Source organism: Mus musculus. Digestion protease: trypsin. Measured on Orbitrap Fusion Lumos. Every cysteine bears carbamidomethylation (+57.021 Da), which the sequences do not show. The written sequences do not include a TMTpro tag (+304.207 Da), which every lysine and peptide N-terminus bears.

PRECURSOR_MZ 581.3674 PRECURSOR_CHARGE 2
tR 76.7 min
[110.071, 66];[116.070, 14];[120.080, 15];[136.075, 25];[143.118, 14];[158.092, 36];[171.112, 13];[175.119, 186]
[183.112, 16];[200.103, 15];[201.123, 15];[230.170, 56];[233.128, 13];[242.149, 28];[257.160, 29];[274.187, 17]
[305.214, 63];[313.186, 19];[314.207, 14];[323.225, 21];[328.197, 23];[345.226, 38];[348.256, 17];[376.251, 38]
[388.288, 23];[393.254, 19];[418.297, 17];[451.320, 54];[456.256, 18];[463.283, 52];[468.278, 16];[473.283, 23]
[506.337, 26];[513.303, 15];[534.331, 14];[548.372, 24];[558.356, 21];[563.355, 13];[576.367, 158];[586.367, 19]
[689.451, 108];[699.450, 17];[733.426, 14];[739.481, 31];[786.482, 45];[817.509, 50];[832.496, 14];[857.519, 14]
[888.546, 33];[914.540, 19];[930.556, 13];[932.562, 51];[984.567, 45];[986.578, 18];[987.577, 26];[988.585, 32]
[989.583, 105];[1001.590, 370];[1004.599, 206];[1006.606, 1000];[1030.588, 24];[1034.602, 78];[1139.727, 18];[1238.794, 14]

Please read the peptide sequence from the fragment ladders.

Neutral precursor mass: 1160.720 Da, from m/z 581.3674 at charge 2+.

y ladder from the C-terminus, baseline water + proton = 19.018:
y1 175.119: +156.101 = R
y2 274.187: +99.068 = V
y3 345.226: +71.039 = A
y4 473.283: +128.057 = Q
y5 586.367: +113.084 = L/I
y6 699.450: +113.083 = L/I
y7 786.482: +87.032 = S
What remains between the final y ion and the whole peptide (MH+)? 375.25 = A with the terminal +304.21

b ladder as read from the N-terminus, with a proton (1.007) as the base:
b1 376.251: +375.244 = A with the terminal +304.21
b2 463.283: +87.032 = S
b3 576.367: +113.084 = L/I
b4 689.451: +113.084 = L/I
b5 817.509: +128.058 = Q
b6 888.546: +71.037 = A
Subtracting water and the last b ion from MH+: 255.17 = a gap that may be R + V (this step gives no order)

The peptide assignment is ASLLQAVR, for which the calculated mass is 1160.720 Da. The mass differences alone cannot distinguish L from I.

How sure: 99%
Explained peaks: y1 (175.119), y2 (274.187), y3 (345.226), y4 (473.283), y5 (586.367), y6 (699.450), y7 (786.482), b1 (376.251), b2 (463.283), b3 (576.367), b4 (689.451), b5 (817.509), b6 (888.546), y1-NH3 (158.092), y2-NH3 (257.160), y3-NH3 (328.197), y4-NH3 (456.256), b3-H2O (558.356), a1 (348.256), a3 (548.372), int. LQA (313.186), int. SLL (314.207), whole tag (305.214)